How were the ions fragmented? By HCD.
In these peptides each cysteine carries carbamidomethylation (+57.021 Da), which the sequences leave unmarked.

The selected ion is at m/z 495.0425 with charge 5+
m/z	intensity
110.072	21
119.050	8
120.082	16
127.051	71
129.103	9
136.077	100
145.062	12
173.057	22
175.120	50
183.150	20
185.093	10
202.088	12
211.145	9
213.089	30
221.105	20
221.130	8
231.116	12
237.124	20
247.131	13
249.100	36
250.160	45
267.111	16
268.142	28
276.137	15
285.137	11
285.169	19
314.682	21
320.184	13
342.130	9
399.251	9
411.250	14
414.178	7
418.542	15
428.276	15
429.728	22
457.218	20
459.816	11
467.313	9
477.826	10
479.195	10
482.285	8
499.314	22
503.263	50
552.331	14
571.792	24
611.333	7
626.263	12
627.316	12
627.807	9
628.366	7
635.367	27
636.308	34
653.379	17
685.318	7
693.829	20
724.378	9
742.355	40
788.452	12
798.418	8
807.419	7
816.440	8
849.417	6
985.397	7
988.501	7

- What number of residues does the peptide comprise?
  Number of residues: 21.

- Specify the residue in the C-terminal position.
  R, arginine.

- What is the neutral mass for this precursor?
  2470.176 Da, which is the difference m/z − 1.00728 multiplied by 5.

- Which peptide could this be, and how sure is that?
  GDQRPLGTYPDEHFTEEAPRR (prob. 0.99)

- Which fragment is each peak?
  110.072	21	immonium H
119.050	8	unassigned
120.082	16	immonium F
127.051	71	unassigned
129.103	9	unassigned
136.077	100	immonium Y
145.062	12	a2
173.057	22	b2
175.120	50	y1
183.150	20	internal-PL-CO
185.093	10	internal-PD-CO
202.088	12	unassigned
211.145	9	internal-PL
213.089	30	internal-PD
221.105	20	unassigned
221.130	8	unassigned
231.116	12	unassigned
237.124	20	unassigned
247.131	13	unassigned
249.100	36	internal-EH-H2O
250.160	45	y4 2+
267.111	16	internal-EH
268.142	28	unassigned
276.137	15	unassigned
285.137	11	internal-HF
285.169	19	internal-QR
314.682	21	y5 2+
320.184	13	unassigned
342.130	9	internal-PDE
399.251	9	unassigned
411.250	14	y3-NH3
414.178	7	internal-EHF
418.542	15	unassigned
428.276	15	y3
429.728	22	y7 2+
457.218	20	b4
459.816	11	unassigned
467.313	9	unassigned
477.826	10	unassigned
479.195	10	internal-PDEH
482.285	8	y4-NH3
499.314	22	y4
503.263	50	y8 2+
552.331	14	unassigned
571.792	24	y9 2+
611.333	7	y5-NH3
626.263	12	internal-PDEHF
627.316	12	unassigned
627.807	9	y10-NH3 2+
628.366	7	unassigned
635.367	27	unassigned
636.308	34	y10 2+
653.379	17	unassigned
685.318	7	y11-NH3 2+
693.829	20	y11 2+
724.378	9	b7
742.355	40	y12 2+
788.452	12	unassigned
798.418	8	unassigned
807.419	7	b8-H2O
816.440	8	unassigned
849.417	6	unassigned
985.397	7	unassigned
988.501	7	unassigned

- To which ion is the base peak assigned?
  The peak at m/z 136.077 comes from immonium Y, that is, the immonium ion of tyrosine.

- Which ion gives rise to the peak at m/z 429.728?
  What appears at m/z 429.728 is y7 2+, namely the last 7 residues (TEEAPRR), charge 2+.

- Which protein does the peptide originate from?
  Polyunsaturated fatty acid lipoxygenase ALOX15B (ALOX15B, O15296), residues 615 to 635.